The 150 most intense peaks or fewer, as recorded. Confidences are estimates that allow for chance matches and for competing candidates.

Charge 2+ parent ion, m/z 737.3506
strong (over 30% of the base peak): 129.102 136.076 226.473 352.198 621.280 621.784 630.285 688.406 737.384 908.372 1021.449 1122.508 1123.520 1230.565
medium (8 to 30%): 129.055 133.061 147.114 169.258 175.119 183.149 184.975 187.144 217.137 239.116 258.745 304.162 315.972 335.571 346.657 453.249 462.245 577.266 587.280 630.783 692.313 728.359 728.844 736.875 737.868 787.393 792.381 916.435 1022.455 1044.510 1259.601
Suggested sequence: TLHTITDDDWTR
Conf.: very strong
PTMs: none | Elemental formula: C63H96N18O23 | Error: -2.0 ppm | Explained intensity: 49% | Bonds covered: 7 of 11 | Neutral mass: 1472.687 Da
Annotation: 175.12 y1 +R | 462.25 y3 +WT | 577.27 y4 +D | 908.37 y7 +TDD | 1021.45 y8 +I | 1122.51 y9 +T | 630.29 y10(2+) +H | 352.20 b3 +TLH | 453.25 b4 +T | 621.28 y10-18(2+) | 187.14 a2 | 728.84 precursor-17(2+) | 239.12 internal HT | 621.78 y10-18(2+)+i | 630.78 y10(2+)+i | 1022.46 y8+i | 1123.52 y9+i

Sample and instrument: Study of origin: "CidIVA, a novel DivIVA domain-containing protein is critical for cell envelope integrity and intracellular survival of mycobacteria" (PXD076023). The study examines the function of DivIVA-domain proteins of Mycobacterium smegmatis, here the interaction partners of Msm5083 in lipid biogenesis. Anti-FLAG immunoprecipitates from a strain expressing 3XFLAG-tagged Msm5083 and from a control strain carrying the empty 3XFLAG vector, both grown 12 h, were compared in four biological replicates each. Sample conditions: organism: Mycobacterium smegmatis; material: cell lysate immunoprecipitate; treatment: anti-FLAG pull-down; time: 12 h growth. The protein sample was treated with trypsin for digestion. Instrument and fragmentation method: orbitrap, HCD.